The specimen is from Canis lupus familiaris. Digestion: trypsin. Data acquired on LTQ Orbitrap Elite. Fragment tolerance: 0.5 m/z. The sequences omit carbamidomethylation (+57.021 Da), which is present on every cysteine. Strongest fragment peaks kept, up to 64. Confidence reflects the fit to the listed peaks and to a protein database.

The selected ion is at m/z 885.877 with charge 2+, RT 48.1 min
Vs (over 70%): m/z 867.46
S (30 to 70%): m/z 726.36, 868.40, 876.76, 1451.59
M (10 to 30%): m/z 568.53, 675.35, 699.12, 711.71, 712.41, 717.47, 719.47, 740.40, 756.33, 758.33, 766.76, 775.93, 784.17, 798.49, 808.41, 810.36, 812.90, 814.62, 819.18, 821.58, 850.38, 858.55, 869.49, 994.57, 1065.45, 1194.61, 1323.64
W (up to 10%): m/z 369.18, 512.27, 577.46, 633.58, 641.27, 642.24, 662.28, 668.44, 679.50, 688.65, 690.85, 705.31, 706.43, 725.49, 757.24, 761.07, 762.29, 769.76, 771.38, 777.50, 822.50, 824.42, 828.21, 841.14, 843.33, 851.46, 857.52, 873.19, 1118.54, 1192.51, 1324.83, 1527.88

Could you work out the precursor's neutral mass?
It is 1769.739 Da, since (m/z − 1.00728) × 2 gives that value.

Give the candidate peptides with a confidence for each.
GIADAHQDGEAEEGAVSD
Chance of being right: 0.99
Competing matches: nothing close

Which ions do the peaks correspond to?
ion	m/z
b15++	726.36
b15	1451.59
prec-H2O++	876.76
b12	1194.61
b16++	775.93
b13	1323.64
b11	1065.45
b10	994.57
b8	808.41
b7-H2O	675.35
y17++	857.52
y8	777.50
y7	706.43
y6	577.46
b13 iso1	1324.83
b14++	690.85

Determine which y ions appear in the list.
y6, y7, y8 and y17.

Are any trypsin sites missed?
No.

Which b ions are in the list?
b8, b10, b11, b12, b13, b14, b15 and b16.

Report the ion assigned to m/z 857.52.
mz=857.52; ion=y17++; description=the last 17 residues (IADAHQDGEAEEGAVSD), charge 2+